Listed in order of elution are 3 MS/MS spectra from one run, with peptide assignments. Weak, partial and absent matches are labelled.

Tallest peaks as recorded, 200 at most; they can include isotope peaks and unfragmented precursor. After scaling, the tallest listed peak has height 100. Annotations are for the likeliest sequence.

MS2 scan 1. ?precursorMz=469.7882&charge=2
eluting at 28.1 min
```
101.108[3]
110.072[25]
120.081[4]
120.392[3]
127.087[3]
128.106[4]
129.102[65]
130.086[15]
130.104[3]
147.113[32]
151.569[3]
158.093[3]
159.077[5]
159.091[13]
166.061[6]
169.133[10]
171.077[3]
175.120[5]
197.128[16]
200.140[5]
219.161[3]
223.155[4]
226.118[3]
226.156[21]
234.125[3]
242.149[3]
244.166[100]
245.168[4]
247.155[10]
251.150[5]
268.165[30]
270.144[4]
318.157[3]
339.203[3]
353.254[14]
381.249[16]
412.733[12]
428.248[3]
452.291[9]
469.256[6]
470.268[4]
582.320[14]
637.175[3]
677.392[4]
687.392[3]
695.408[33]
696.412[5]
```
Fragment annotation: y_2 244.166 | y_1-H2O 129.102 | b_7 695.408 | y_1 147.113 | b_3 268.165 | y_2-H2O 226.156 | b_4 381.249 | b_2 197.128 | y_1-NH3 130.086 | a_4 353.254 | a_2 169.133 | b_5 452.291 | b_7 iso1 696.412 | int AK 200.140 | b_7-H2O 677.392 | y_2 iso1 245.168 | int GAI 242.149 | imm(K) 101.108 | int IAKD 428.248 | y_1-H2O iso1 130.104 | b_7-H2O++ 339.203
Likeliest peptide: [+26.0157]-LGAIAKDPK
Match probability: 90%
Precursor mass error: +2.3 ppm

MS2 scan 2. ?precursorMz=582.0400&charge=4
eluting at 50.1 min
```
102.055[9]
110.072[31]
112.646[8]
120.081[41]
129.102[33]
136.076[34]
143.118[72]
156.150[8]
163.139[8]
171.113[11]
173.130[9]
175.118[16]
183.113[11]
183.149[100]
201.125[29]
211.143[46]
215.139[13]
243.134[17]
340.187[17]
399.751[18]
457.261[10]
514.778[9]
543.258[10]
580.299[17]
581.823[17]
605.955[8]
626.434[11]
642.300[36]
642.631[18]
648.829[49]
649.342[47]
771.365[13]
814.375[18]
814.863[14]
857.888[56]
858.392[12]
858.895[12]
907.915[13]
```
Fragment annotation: a_2 143.118 | y_15++ 857.888 | y_11++ 648.829 | imm(H) 110.072 | y_7++ 399.751 | y_14++ 814.375 | y_10++ 580.299 | int PLE 340.187 | y_1 175.118 | y_15++ iso1 858.392 | y_15++ iso2 858.895 | b_2 171.113 | y_8++ 457.261 | y_14+++ 543.258 | imm(E) 102.055 | y_9++ 514.778
Likeliest peptide: GLPLEVSSEDHMDDGSPIRLR picked at isotope +2
Match probability: 90%
Molecular formula: C97H159N29O35S

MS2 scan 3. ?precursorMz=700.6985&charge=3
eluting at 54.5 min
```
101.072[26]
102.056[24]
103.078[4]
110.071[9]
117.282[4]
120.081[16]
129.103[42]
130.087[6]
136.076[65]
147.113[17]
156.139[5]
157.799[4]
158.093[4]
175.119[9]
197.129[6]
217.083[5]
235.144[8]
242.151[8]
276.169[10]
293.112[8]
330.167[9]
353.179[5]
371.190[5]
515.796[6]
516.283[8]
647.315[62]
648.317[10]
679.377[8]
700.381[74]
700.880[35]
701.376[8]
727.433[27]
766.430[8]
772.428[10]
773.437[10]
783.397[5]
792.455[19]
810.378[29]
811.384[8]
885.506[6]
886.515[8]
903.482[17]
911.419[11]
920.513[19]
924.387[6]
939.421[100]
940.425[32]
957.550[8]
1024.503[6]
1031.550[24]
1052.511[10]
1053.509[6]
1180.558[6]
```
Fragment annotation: b_7 939.421 | imm(Y) 136.076 | b_5 647.315 | y_1-H2O 129.103 | b_7 iso1 940.425 | b_6 810.378 | imm(Q) 101.072 | imm(E) 102.056 | y_8-NH3 1031.550 | y_6 792.455 | y_7 920.513 | y_7-NH3 903.482 | y_1 147.113 | imm(F) 120.081 | b_8 1052.511 | b_5 iso1 648.317 | int FK 276.169 | int EY 293.112 | int LQ 242.151 | y_8-NH3++ 516.283 | y_5 679.377 | b_6 iso1 811.384 | b_9 1180.558 | y_1-NH3 130.087 | a_8 1024.503 | b_8 iso1 1053.509 | y_8-H2O++ 515.796 | int ELQ 371.190 | y_12-NH3++ 783.397 | int ELQ-H2O 353.179
Likeliest peptide: [+26.0157]-RFSTEYELQQLEQFKK
Match probability: 75%
Lower-ranked matches: other (prob. 25%)

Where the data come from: The sample originates from Homo sapiens. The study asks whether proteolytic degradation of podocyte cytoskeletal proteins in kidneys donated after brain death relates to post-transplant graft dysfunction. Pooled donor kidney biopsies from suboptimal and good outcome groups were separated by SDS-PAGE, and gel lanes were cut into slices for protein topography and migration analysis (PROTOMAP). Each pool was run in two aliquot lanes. The sample: run type: fraction series; material: kidney cortex biopsy, pooled; fraction: gel slice 06. The enzyme used for digestion was trypsin. Spectrometer: Q Exactive HF.